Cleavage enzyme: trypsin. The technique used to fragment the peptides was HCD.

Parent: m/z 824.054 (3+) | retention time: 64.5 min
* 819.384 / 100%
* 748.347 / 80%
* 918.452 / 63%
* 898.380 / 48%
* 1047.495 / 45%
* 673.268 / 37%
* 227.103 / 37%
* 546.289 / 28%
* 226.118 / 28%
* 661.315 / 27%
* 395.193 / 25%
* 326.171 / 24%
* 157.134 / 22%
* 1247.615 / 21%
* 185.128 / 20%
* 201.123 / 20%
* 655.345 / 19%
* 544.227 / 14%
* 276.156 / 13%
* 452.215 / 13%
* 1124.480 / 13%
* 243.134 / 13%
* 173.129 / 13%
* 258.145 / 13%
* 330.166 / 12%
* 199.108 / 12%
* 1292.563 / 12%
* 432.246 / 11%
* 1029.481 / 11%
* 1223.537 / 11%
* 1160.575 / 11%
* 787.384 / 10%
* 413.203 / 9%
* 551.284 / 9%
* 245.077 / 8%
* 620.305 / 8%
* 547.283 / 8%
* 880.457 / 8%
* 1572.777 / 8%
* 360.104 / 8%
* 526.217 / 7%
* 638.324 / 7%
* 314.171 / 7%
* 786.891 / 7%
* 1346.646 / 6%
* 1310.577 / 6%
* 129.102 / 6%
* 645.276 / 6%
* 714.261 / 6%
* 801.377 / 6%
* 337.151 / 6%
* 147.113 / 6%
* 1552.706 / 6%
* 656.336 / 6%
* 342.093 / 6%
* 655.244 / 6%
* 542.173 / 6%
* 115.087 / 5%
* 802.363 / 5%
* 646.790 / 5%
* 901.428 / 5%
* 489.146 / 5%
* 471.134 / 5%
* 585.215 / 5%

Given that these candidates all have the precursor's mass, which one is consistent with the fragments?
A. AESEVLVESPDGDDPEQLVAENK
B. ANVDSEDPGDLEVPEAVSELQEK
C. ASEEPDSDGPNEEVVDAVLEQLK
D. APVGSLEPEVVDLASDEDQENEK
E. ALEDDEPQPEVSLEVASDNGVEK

Answer: E, ALEDDEPQPEVSLEVASDNGVEK.

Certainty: near certain, 99%
Labelled peaks: y1-H2O = 129.102, y1 = 147.113, a2 = 157.134, int(SL-CO) = 173.129, b2 = 185.128, int(EP-CO) = 199.108, int(SL) = 201.123, int(PQ) = 226.118, int(EP) = 227.103, int(LE) = 243.134, int(ED) = 245.077, y2-H2O = 258.145, y2 = 276.156, b3 = 314.171, int(PEV) = 326.171, int(SLE) = 330.166, int(EDD-H2O) = 342.093, int(EDD) = 360.104, int(PEVS) = 413.203, y4 = 432.246, int(EPQP) = 452.215, int(EDDE) = 489.146, b5-H2O = 526.217, b5 = 544.227, y5 = 546.289, int(PQPEV) = 551.284, a6 = 645.276, y6 = 661.315, b6 = 673.268, y7 = 748.347, y15^2 = 786.891, y8-H2O = 801.377, y8-NH3 = 802.363, y8 = 819.384, b8 = 898.380, y9-NH3 = 901.428, y9 = 918.452, y10-H2O = 1029.481, y10 = 1047.495, b10 = 1124.480, y11 = 1160.575, b11 = 1223.537, y12 = 1247.615, b12-H2O = 1292.563, b12 = 1310.577, b14 = 1552.706, y15 = 1572.777